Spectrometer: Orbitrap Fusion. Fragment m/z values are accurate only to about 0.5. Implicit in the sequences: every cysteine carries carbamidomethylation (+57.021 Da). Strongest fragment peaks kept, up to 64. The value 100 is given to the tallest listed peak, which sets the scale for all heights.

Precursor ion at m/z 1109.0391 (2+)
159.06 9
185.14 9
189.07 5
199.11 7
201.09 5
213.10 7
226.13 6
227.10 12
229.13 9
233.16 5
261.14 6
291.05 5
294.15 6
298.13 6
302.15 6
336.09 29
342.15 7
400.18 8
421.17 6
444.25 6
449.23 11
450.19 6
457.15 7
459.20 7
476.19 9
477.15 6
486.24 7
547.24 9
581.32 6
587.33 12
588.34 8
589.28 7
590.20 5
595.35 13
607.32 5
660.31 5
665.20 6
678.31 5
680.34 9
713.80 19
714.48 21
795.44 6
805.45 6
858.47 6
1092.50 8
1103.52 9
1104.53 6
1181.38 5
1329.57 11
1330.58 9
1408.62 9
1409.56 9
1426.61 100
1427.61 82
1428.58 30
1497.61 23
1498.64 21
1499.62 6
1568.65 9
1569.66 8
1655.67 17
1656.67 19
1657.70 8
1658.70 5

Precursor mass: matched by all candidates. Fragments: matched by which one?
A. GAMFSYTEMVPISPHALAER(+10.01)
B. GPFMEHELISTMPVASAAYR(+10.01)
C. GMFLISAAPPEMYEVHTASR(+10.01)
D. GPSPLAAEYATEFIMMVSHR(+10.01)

It is C, GMFLISAAPPEMYEVHTASR(+10.01). b and y ions matched to peaks: 2 for A, 4 for B, 16 for C and 1 for D.

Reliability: 0.99
Peak assignments:
185.14 → y1
189.07 → b2
336.09 → b3
421.17 → a4
444.25 → y4
449.23 → b4
581.32 → y5
665.20 → y11++
680.34 → y6
713.80 → y12++
1103.52 → y9
1104.53 → y9 13C
1329.57 → y11
1330.58 → y11 13C
1408.62 → b13
1409.56 → y12-NH3
1426.61 → y12
1427.61 → y12 13C
1497.61 → y13
1498.64 → y13 13C
1568.65 → y14
1569.66 → y14 13C
1655.67 → y15
1656.67 → y15 13C